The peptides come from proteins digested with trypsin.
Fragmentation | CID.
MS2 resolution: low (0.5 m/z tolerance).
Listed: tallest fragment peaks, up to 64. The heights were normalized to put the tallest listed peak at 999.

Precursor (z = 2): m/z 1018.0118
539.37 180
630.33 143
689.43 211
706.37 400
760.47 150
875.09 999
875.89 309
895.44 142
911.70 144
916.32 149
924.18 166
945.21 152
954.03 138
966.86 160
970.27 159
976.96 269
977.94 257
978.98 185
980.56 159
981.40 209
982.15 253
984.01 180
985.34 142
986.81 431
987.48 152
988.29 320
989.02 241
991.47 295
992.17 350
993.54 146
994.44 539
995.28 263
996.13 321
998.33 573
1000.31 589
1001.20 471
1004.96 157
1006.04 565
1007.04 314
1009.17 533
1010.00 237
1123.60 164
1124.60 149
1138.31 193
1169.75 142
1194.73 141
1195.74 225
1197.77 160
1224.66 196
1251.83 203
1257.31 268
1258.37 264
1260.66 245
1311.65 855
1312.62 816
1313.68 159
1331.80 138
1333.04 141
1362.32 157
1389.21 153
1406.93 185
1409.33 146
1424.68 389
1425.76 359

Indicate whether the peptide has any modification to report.
Negative.

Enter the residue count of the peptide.
Residues: 19.

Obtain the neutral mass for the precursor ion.
2034.009 Da, which is the difference m/z − 1.00728 multiplied by 2.

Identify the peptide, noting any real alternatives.
GAGTPNLISTEFSAELHYK (confidence 99%)

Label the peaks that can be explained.
689.43: y5; 760.47: y6; 994.44: y8; 1123.60: y9; 1224.66: y10; 1311.65: y11; 1424.68: y12; 875.09: y15++; 954.03: y17++; 706.37: b8-H2O; 895.44: b10-NH3; 1009.17: parent-H2O++; 995.28: y8 isotope; 1312.62: y11 isotope; 1425.76: y12 isotope

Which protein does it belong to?
Isthmin-1 (Ism1, A2ATD1), residues 389 to 407.

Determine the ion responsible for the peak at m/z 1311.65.
That peak, m/z 1311.65, is y11: the last 11 residues (STEFSAELHYK), charge 1+.